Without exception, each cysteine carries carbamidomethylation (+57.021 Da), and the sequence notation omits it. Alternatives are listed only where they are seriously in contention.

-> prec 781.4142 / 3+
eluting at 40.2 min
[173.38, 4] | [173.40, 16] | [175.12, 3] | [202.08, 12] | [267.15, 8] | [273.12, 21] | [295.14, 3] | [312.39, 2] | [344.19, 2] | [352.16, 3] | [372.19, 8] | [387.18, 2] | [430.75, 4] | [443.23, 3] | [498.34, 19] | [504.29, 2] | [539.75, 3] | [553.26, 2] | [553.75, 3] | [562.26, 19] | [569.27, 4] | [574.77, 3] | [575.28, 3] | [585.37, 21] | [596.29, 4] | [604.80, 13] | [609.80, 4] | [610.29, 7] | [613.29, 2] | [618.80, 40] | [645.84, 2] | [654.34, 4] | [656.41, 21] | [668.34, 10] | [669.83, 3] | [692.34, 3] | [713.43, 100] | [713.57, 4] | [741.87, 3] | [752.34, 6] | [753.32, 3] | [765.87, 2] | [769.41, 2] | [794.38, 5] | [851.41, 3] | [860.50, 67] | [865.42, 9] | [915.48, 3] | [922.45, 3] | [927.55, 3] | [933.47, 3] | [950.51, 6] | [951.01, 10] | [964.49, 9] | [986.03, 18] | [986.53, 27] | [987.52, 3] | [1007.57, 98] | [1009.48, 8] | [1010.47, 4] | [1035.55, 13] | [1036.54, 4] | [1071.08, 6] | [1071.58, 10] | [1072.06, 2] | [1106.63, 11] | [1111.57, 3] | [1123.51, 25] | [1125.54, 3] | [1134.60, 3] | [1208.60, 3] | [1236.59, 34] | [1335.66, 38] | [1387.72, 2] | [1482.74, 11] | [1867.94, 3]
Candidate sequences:
* SNAVAASDHGVNLVFFGASPILR, secure, 99%
Modifications: none
Elemental formula: C105H164N30O31
Error: +1.2 ppm
Bond coverage: 13 of 22
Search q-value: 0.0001
Observed mass: 2341.221 Da
Annotated peaks: 175.12 y1, 202.08 b2, 267.15 internal FF-CO, 273.12 b3, 295.14 internal FF, 344.19 a4, 352.16 internal FFG, 372.19 b4, 430.75 y8²⁺, 443.23 b5, 498.34 y4, 504.29 y9²⁺, 553.26 b12-H2O²⁺, 562.26 b12²⁺, 585.37 y5, 609.80 b13-H2O²⁺, 610.29 b13-NH3²⁺, 618.80 b13²⁺, 656.41 y6, 668.34 b14²⁺, 713.43 y7, 741.87 b15²⁺, 860.50 y8, 950.51 y18²⁺, 951.01 y18²⁺ isotope, 986.03 y19²⁺, 986.53 y19²⁺ isotope, 1007.57 y9, 1035.55 y20²⁺, 1071.08 y21²⁺, 1071.58 y21²⁺ isotope, 1106.63 y10, 1123.51 b12, 1208.60 a13, 1236.59 b13, 1335.66 b14, 1482.74 b15

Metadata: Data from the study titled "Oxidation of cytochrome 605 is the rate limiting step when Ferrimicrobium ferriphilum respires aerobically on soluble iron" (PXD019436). Sampled organism(s): Ferrimicrobium acidiphilum DSM 19497. Sample details: run type: fraction series; strain: DSM 19497; material: cells; fraction: basic reverse phase fraction 06. Protein cleavage by trypsin. Acquisition: HCD on Orbitrap Fusion.